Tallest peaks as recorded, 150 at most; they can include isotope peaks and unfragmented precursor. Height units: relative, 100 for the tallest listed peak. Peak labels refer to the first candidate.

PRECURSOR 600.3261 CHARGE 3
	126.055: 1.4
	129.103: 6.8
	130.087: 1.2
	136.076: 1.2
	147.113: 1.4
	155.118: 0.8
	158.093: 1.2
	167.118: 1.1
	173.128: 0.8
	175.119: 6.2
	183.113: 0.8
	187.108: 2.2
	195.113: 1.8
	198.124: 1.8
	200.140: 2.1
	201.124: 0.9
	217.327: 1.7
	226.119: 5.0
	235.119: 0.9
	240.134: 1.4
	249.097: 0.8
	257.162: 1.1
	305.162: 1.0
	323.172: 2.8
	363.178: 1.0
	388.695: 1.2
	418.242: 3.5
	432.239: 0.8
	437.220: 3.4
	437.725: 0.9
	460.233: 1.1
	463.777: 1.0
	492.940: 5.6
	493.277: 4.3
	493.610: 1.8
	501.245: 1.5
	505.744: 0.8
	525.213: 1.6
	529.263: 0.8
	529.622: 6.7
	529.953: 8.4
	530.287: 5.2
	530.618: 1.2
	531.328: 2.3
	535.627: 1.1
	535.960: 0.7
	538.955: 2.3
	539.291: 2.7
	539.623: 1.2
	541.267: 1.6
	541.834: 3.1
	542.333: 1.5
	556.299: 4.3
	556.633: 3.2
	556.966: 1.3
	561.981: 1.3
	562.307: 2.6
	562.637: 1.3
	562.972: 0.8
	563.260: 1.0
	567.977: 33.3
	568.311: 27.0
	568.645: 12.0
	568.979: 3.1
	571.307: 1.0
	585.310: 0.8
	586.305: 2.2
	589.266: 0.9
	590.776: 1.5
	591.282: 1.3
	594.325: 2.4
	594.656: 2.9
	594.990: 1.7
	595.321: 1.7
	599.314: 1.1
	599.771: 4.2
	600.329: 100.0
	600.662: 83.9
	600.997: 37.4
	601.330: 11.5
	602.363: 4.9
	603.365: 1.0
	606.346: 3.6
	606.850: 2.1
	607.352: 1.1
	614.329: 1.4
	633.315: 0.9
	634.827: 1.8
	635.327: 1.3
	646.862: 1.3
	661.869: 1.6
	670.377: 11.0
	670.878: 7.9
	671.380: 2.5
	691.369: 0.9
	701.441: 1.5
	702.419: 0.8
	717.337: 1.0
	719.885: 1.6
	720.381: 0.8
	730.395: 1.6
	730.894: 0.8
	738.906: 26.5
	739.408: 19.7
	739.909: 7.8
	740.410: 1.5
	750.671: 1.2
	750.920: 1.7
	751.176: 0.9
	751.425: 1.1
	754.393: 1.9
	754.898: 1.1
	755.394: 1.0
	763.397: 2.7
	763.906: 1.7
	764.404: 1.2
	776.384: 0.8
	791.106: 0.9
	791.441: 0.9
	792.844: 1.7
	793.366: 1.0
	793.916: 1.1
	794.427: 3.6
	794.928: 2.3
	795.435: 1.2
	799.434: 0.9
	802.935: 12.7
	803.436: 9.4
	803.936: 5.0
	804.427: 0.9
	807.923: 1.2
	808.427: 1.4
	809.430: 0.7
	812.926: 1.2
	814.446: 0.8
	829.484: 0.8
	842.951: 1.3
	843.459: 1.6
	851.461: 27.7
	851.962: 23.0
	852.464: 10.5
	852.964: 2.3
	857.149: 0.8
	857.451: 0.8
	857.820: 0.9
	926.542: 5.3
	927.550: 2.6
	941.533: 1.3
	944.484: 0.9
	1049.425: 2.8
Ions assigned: prec^3 at 600.33, prec^3 M+1 at 600.66, prec^3 M+2 at 601.00, y16^3 at 567.98, y16^2 at 851.46, y16^3 M+1 at 568.31, y14^2 at 738.91, y16^2 M+1 at 851.96, y14^2 M+1 at 739.41, y15^2 at 802.94, y16^3 M+2 at 568.65, prec^3 M+3 at 601.33, y13^2 at 670.38, y16^2 M+2 at 852.46, y15^2 M+1 at 803.44, y13^2 M+1 at 670.88, y14^2 M+2 at 739.91, y1 at 175.12, y14^3 at 492.94, y10 at 926.54, y15^2 M+2 at 803.94, internal-PQ at 226.12, y6 at 602.36, y14^3 M+1 at 493.28, y15-17^2 at 794.43, y12^2 at 606.35, y4 at 418.24, b7^2 at 437.22, y11^2 at 541.83, y16^3 M+3 at 568.98, prec-17^3 at 594.66, b3 at 323.17, b15^2 at 763.40, y10 M+1 at 927.55, y13^2 M+2 at 671.38, prec-18^3 at 594.33, y5 at 531.33, y16^2 M+3 at 852.96, y15-17^2 M+1 at 794.93, internal-SV at 187.11, y12^2 M+1 at 606.85, b15-18^2 at 754.39, internal-PQ-28 at 198.12, b2 at 195.11, b12^2 at 634.83, y14^3 M+2 at 493.61, prec-17^3 M+2 at 595.32, prec-17^3 M+1 at 594.99, b10-17^2 at 541.27, b14^2 at 719.89, y13-17^2 at 661.87, y16-17^2 M+1 at 843.46, y14-17^2 at 730.40, y14^2 M+3 at 740.41, y7 at 701.44, y11^2 M+1 at 542.33, b12^2 M+1 at 635.33, y16-17^2 at 842.95, y1-17 at 158.09, b16^2 at 812.93, y15-17^2 M+2 at 795.44, b15-18^2 M+1 at 754.90, y12^2 M+2 at 607.35, y2-17 at 257.16, y15^3 at 535.63, b4 at 460.23, a2 at 167.12, y6 M+1 at 603.37, y10^2 at 463.78, b3-18 at 305.16, b15-18^2 M+2 at 755.39, internal-PQH at 363.18, b6 at 717.34, b13^2 at 691.37, b7^2 M+1 at 437.73, b16-17^2 at 804.43, a4 at 432.24, y9 at 829.48, internal-PQHQER at 776.38, y14-17^2 M+1 at 730.89, b9-17^2 at 505.74, b14^2 M+1 at 720.38, y15^3 M+1 at 535.96
Best candidate: PPQHQERPGAVAIGSVR
Confidence: 99%
Modified residues: none
Formula: C77H127N27O23
Monoisotopic mass: 1797.9598 Da
Error: -1.9 ppm
Share of listed intensity explained: 84%
Observed mass: 1797.956 Da
Residues the ladder does not order: G9-A10

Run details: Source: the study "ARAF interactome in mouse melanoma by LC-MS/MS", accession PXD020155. Organism: Mus musculus. Sample conditions: strain: NRAS-mutated mouse melanoma cells; material: cultured melanoma cells; medium: HAM F-12 with 10% fetal bovine serum; extract: anti-ARAF immunoprecipitation, on-bead tryptic digest. Digested with trypsin. Mass spectrometer Q Exactive HF-X, fragmentation HCD.